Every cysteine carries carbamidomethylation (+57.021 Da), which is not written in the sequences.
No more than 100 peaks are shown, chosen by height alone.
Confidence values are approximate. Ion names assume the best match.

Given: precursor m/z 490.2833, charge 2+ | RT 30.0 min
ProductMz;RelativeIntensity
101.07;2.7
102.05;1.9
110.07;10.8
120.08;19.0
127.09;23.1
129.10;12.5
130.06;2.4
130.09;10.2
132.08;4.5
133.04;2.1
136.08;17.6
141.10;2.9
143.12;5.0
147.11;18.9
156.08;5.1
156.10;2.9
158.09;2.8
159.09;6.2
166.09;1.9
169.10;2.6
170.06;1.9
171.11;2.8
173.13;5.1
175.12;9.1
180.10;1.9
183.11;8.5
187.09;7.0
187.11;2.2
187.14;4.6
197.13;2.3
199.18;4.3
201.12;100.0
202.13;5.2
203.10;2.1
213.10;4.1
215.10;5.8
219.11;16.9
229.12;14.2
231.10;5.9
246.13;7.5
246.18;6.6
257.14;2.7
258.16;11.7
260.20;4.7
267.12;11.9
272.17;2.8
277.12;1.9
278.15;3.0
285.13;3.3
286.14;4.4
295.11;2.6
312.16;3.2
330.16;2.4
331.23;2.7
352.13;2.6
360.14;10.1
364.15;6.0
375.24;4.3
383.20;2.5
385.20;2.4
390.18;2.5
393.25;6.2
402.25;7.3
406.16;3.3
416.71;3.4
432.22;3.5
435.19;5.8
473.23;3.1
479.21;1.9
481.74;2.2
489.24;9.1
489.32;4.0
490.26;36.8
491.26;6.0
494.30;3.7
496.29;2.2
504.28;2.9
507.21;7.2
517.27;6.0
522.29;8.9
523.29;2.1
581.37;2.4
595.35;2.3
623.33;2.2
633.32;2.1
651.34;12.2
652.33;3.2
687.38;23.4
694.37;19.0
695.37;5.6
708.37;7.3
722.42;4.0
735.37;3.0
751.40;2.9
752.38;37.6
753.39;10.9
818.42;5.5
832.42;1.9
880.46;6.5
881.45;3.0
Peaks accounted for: 110.07 [immonium H], 215.10 [b2], 156.08 [y1], 286.14 [b3], 213.10 [y2], 312.16 [y3], 383.20 [y4], 385.20 [b4], 595.35 [y6], 187.11 [a2], 496.29 [y5]
Best match: VDAVVLAVGH
Assignment confidence: 90%
Modified residues: none
Chemical formula: C44H74N12O13
Error: +2.3 ppm
Matched intensity: 6%
Backbone bonds with an ion: 8 of 9
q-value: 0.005
Residues whose order the peaks leave open: V1-D2

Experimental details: Biological source: Arabidopsis thaliana. Anthers at flower stages 12-15 were collected; proteins were immunoprecipitated via the FLAG or GFP tag and analysed by LC-MS/MS on an LTQ instrument. Experimental condition: material: anthers; time: flower stage 12-15; genotype: wild type; extract: anti-FLAG immunoprecipitation. Protease for the digest: trypsin. Fragmentation: HCD; instrument: LTQ.